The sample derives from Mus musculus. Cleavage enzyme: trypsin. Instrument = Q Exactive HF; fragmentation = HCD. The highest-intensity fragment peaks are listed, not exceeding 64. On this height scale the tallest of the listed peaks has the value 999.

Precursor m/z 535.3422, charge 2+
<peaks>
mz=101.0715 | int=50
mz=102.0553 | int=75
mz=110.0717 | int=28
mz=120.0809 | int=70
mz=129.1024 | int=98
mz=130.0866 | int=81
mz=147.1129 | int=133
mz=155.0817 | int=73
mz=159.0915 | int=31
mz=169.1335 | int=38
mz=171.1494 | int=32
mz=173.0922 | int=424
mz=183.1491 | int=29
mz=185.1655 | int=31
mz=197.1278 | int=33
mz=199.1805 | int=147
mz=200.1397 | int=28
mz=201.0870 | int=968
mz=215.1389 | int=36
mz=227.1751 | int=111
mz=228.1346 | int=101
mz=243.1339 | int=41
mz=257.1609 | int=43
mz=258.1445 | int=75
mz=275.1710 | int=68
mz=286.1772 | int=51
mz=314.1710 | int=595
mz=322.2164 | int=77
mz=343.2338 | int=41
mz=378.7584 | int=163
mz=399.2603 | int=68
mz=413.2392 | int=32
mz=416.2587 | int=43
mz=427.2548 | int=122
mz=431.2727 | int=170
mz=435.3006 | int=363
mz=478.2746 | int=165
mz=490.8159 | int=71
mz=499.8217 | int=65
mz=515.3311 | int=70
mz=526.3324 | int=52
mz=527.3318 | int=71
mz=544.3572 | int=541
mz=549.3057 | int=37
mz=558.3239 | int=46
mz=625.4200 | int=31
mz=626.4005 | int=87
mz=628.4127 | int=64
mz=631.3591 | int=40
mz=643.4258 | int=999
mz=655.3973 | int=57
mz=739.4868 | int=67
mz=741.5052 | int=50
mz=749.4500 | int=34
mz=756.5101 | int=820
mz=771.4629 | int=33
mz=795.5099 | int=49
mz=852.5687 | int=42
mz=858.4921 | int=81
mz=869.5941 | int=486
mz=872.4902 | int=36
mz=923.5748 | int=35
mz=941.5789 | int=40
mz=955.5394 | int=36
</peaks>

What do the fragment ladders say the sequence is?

Precursor m/z 535.3422 at 2+ works out to 1068.670 Da neutral mass.

y ions in order from the C-terminus, measured from water plus a proton (19.018):
y1 147.1129: +128.0951 = K
y2 275.1710: +128.0581 = Q
y3 431.2727: +156.1017 = R
y4 544.3572: +113.0845 = L/I
y5 643.4258: +99.0686 = V
y6 756.5101: +113.0843 = L/I
y7 869.5941: +113.0840 = L/I
Going from the last y ion to the whole peptide (MH+): 200.08 = possibly A + E (order not shown)

The b-ion series, read from the N-terminus, with a start of 1.007 (one proton):
b2 201.0870: +200.0797 = possibly A + E, or C + P (order not shown)
b3 314.1710: +113.0840 = L/I
b4 427.2548: +113.0838 = L/I
b? 795.5099: +368.2551 = a gap, not read here
b? 923.5748: +128.0649 = Q
Remaining mass between the last b ion and MH+ - H2O: 128.09 = K

The steps fix (200.0797 Da)LLVLRQK, where a mass stands for residues that they leave open. L = Leu or Ile.

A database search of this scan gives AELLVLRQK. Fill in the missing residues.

The gap of 200.0797 is AE, calculated 200.080.
Whole peptide: calculated 1068.666 Da, measured 1068.670.

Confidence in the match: 99%
Peaks accounted for: 147.1129 y(1) | 275.1710 y(2) | 431.2727 y(3) | 544.3572 y(4) | 643.4258 y(5) | 322.2164 y(5)(2+) | 756.5101 y(6) | 378.7584 y(6)(2+) | 869.5941 y(7) | 435.3006 y(7)(2+) | 499.8217 y(8)(2+) | 201.0870 b(2) | 314.1710 b(3) | 427.2548 b(4) | 795.5099 b(7) | 923.5748 b(8) | 129.1024 y(1)-18 | 130.0866 y(1)-17 | 257.1609 y(2)-18 | 258.1445 y(2)-17 | 527.3318 y(4)-17 | 626.4005 y(5)-17 | 739.4868 y(6)-17 | 852.5687 y(7)-17 | 490.8159 y(8)-18(2+) | 173.0922 a(2) | 286.1772 a(3) | 399.2603 a(4) | 199.1805 int LL-28 | 215.1389 int EL-28 | 227.1751 int LL | 243.1339 int EL | 101.0715 Q immonium | 102.0553 E immonium